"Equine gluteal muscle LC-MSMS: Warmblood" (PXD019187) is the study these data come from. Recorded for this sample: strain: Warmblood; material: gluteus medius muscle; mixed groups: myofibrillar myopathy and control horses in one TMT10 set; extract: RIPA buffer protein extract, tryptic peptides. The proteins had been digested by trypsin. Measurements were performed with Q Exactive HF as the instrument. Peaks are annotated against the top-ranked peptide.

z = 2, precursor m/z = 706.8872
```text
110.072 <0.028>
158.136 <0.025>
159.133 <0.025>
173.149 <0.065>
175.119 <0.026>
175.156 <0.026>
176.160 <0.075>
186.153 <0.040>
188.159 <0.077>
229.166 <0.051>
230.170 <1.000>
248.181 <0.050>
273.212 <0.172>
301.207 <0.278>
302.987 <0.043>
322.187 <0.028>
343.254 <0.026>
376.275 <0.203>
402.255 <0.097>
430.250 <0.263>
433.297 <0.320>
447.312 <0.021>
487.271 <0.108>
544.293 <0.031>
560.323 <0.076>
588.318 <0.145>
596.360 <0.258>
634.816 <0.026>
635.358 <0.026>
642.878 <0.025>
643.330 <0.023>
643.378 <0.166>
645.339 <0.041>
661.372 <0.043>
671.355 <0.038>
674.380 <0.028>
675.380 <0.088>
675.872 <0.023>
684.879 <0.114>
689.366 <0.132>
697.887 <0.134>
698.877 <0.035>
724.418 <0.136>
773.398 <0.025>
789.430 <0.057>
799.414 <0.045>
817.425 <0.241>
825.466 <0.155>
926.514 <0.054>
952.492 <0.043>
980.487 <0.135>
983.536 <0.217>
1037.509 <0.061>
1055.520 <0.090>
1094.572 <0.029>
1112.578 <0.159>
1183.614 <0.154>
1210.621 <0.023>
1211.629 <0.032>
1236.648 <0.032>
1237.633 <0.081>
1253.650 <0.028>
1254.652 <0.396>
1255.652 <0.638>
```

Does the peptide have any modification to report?
Yes. Modification list: a TMT 6/10/11-plex tag on the N-terminus and a TMT 6/10/11-plex tag on K9.

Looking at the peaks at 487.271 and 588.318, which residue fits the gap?
That is a gap of 101.047, so it matches threonine (T) (residue mass 101.048).

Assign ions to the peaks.
230.170: tag ion | 273.212: a1 | 301.207: b1 | 376.275: y1 | 402.255: a2 | 430.250: b2 | 433.297: y2 | 487.271: b3 | 560.323: a4 | 588.318: b4 | 596.360: y3 | 661.372: a5 | 671.355: b5-H2O | 689.366: b5 | 697.887: prec-H2O(2+) | 724.418: y4 | 789.430: a6 | 799.414: b6-H2O | 817.425: b6 | 825.466: y5 | 926.514: y6 | 952.492: a7 | 980.487: b7 | 983.536: y7 | 1037.509: b8 | 1094.572: y8-H2O | 1112.578: y8

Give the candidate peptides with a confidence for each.
[TMT6plex]-AEGTTQYGK[TMT6plex]
Est. probability: 99%

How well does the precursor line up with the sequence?
That is an error of -8.1 ppm, since the calculated m/z is 706.8929.

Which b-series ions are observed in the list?
b1, b2, b3, b4, b5, b6, b7 and b8.

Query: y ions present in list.
y1, y2, y3, y4, y5, y6, y7 and y8.

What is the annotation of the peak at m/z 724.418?
The ion y4 accounts for m/z 724.418: the last 4 residues (QYGK), charge 1+.